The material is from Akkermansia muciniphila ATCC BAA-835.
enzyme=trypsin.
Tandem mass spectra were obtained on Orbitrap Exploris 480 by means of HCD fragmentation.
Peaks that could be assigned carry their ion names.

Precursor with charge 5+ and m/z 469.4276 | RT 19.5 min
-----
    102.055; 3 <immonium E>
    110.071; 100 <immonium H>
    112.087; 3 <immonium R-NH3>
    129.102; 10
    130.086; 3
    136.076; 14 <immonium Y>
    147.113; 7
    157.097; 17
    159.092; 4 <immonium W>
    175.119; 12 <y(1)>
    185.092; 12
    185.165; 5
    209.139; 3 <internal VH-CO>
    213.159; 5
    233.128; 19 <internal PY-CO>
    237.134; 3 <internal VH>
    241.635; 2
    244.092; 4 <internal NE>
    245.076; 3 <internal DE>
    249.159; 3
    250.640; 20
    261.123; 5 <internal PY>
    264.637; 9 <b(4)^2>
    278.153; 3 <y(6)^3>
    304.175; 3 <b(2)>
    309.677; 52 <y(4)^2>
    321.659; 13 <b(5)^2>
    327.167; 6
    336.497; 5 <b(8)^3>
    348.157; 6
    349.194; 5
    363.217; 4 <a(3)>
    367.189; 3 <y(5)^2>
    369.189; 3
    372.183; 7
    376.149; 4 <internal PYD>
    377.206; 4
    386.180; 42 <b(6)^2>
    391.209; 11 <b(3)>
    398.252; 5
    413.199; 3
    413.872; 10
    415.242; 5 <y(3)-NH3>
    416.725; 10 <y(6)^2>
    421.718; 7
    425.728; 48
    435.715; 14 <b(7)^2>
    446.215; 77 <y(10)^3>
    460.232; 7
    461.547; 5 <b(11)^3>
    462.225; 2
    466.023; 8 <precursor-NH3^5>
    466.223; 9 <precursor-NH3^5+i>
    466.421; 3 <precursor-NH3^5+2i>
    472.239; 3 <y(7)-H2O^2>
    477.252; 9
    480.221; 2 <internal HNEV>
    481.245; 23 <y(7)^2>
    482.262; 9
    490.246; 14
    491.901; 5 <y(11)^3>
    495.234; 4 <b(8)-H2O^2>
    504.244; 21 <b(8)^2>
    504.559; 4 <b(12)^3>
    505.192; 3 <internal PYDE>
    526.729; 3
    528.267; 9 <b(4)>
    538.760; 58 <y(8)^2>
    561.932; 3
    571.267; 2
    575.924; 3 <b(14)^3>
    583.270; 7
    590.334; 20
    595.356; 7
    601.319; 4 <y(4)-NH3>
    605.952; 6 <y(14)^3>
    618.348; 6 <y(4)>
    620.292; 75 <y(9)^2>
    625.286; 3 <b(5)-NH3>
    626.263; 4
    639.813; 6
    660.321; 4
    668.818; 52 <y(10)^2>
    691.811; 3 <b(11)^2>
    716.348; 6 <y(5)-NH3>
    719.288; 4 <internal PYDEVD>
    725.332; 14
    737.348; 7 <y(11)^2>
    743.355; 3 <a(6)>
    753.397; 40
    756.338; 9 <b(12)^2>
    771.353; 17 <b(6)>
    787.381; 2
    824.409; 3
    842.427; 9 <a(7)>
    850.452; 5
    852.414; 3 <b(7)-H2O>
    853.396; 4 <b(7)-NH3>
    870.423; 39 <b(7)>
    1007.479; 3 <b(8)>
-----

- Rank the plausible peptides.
  RFSHNEVHPYDEVDWTRR (high)
Likely also present: SPYLQAMK (2+, m/z 469.25): 147.11 y(1), 185.09 b(2), 348.16 b(3), 477.25 y(4), 590.33 y(5), 753.40 y(6), 850.45 y(7)